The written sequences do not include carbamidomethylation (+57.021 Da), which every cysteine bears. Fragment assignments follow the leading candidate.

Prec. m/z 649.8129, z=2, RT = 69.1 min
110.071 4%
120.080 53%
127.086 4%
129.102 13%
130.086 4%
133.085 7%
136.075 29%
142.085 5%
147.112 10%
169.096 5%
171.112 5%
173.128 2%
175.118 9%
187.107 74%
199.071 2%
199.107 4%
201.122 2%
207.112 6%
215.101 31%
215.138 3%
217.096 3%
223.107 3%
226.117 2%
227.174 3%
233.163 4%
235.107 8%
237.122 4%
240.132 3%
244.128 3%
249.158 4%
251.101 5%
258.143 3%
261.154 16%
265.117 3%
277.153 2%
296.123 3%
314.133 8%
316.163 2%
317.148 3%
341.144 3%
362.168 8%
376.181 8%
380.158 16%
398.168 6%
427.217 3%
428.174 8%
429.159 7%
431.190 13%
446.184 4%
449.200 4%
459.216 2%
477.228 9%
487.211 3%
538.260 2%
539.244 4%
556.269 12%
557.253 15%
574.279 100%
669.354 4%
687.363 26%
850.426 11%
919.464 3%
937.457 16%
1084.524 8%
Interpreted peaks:
mz,ion
147.112,y1 +K
261.154,y2 +N
376.181,y3 +D
477.228,y4 +T
574.279,y5 +P
687.363,y6 +L
850.426,y7 +Y
937.457,y8 +S
1084.524,y9 +F
215.101,b2 +DV
362.168,b3 +F
449.200,b4 +S
129.102,y1-H2O
130.086,y1-NH3
244.128,y2-NH3
459.216,y4-H2O
556.269,y5-H2O
557.253,y5-NH3
669.354,y6-H2O
431.190,b4-H2O
187.107,a2
171.112,internal-PT-CO
199.107,internal-PT
207.112,internal-FS-CO
217.096,internal-FS-H2O
223.107,internal-SY-CO
235.107,internal-FS
249.158,internal-YL-CO
251.101,internal-SY
277.153,internal-YL
296.123,internal-PTD-H2O
314.133,internal-PTD
380.158,internal-FSY-H2O
398.168,internal-FSY
427.217,internal-LPTD
428.174,internal-PTDN
120.080,imm(F)
136.075,imm(Y)
Best hit: DVFSYLPTDNK
ID confidence: confident
Competing matches: n/a
PTMs: none; Elemental formula: C59H87N13O20; Monoisotopic mass: 1297.6190 Da; Intensity explained: 85%; Bonds covered: 9 of 10; Protein match: Tetratricopeptide repeat protein 21A (TTC21A, Q8NDW8); Residues: 914-924; Taxon: Homo sapiens; Measured neutral mass: 1297.611 Da

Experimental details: Sample from Homo sapiens. The sample: clinical group: histologically normal; time: adult; material: ovary; extract: SDS-PAGE gel protein fractionation; method: gel fractionation, LTQ Orbitrap Elite; fraction: 07. The proteins had been digested by trypsin. Ion dissociation was performed by HCD.